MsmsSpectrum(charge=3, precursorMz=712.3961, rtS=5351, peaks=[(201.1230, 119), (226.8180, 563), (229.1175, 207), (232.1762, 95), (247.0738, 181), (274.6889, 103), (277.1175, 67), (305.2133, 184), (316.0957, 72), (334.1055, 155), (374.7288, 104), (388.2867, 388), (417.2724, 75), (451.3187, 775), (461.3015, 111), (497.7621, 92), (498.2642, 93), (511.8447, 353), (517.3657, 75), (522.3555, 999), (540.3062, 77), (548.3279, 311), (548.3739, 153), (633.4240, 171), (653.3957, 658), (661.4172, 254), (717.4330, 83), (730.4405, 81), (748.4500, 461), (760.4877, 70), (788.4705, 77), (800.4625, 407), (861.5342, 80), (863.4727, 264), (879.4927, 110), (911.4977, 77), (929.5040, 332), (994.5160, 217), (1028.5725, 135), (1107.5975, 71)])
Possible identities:
#1 MDSLK(tmtpro)DLVEFMAK(tmtpro) | secure
Modified residues: a TMTpro tag on K5 and a TMTpro tag on K13
Elemental formula: C83[13C]14H161N17[15N]4O27S2
Theoretical neutral mass: 2134.1663 Da
Precursor mass error: +0.1 ppm
Share of listed intensity explained: 66%
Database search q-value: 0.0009
Source protein: RNA-binding protein KhpA (khpA, Q6ML95)
Order taken from the database: M1-D2, L4-K5
Interpreted peaks:
internal-SL: 201.1230
internal-DL: 229.1175
b2: 247.0738
internal-EF: 277.1175
tag ion: 305.2133
b3-18: 316.0957
b3: 334.1055
y1: 451.3187
b6^2: 497.7621
b6^2+i: 498.2642
y2: 522.3555
internal-SLK(tmtpro): 633.4240
y3: 653.3957
internal-LK(tmtpro)D: 661.4172
internal-DSLK(tmtpro): 748.4500
internal-K(tmtpro)DLV: 760.4877
y4: 800.4625
b5: 879.4927
y5-18: 911.4977
y5: 929.5040
b6: 994.5160
y6: 1028.5725
b7: 1107.5975

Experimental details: Digestion protease: trypsin. Data were collected on Orbitrap Fusion Lumos.